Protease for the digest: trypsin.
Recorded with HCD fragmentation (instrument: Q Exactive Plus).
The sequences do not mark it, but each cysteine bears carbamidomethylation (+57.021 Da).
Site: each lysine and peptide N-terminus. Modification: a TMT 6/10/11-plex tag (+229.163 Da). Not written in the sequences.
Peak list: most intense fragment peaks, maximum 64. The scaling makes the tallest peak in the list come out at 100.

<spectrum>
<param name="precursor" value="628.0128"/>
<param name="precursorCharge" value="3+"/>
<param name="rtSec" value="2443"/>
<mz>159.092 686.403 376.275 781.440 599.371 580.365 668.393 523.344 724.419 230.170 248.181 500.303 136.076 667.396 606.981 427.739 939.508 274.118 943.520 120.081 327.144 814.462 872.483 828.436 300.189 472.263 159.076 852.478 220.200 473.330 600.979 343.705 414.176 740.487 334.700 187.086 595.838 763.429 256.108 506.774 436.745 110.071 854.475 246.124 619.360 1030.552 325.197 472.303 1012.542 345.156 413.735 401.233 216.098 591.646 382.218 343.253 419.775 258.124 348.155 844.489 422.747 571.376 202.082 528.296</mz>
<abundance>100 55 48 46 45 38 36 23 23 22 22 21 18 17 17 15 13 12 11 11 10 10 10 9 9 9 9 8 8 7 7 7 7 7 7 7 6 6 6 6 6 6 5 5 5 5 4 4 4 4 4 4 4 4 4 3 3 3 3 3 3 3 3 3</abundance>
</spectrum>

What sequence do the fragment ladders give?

The neutral mass is 1881.017 Da for the 3+ precursor at m/z 628.0128.

y-ion series, C-terminus onward, starting at 19.018 (water plus a proton):
y1 376.275: +357.257 = K(+229.16)
y2 523.344: +147.069 = F
y3 580.365: +57.021 = G
y4 667.396: +87.031 = S
y5 724.419: +57.023 = G
y6 781.440: +57.021 = G
y7 852.478: +71.038 = A
y8 939.508: +87.030 = S
MH+ minus the last y ion: 942.52 = residues left unassigned

b ions read from the N-terminal end; the starting point is a proton (1.007):
b2 401.233: +400.226 = perhaps G + N, after taking off the terminal +229.16 (order unknown)
b3 500.303: +99.070 = V
b4 599.371: +99.068 = V
b5 686.403: +87.032 = S
b6 872.483: +186.080 = W
b7 943.520: +71.037 = A
b8 1030.552: +87.032 = S

These steps get as far as [gap 400.226]VVSWASAGGSGFK, leaving the gaps open.

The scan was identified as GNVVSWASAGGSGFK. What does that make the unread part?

[+229.1629]-GN weighs 400.227, for the gap of 400.226.
Peptide mass: 1881.015 Da (calculated).

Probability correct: 99%
Assignments:
mz,ion
120.081,immonium F
159.076,int. AS
159.092,immonium W
202.082,int. GGS
216.098,int. SAG
230.170,whole tag
246.124,int. SW-CO
256.108,int. SW-H2O
258.124,int. WA
274.118,int. SW
325.197,y4-H2O^2+
327.144,int. SWA-H2O
345.156,int. SWA
376.275,y1
382.218,y6-H2O^2+
401.233,b2
472.303,a3
500.303,b3
523.344,y2
571.376,a4
580.365,y3
599.371,b4
667.396,y4
668.393,b5-H2O
686.403,b5
724.419,y5
763.429,y6-H2O
781.440,y6
844.489,a6
852.478,y7
854.475,b6-H2O
872.483,b6
939.508,y8
943.520,b7
1012.542,b8-H2O
1030.552,b8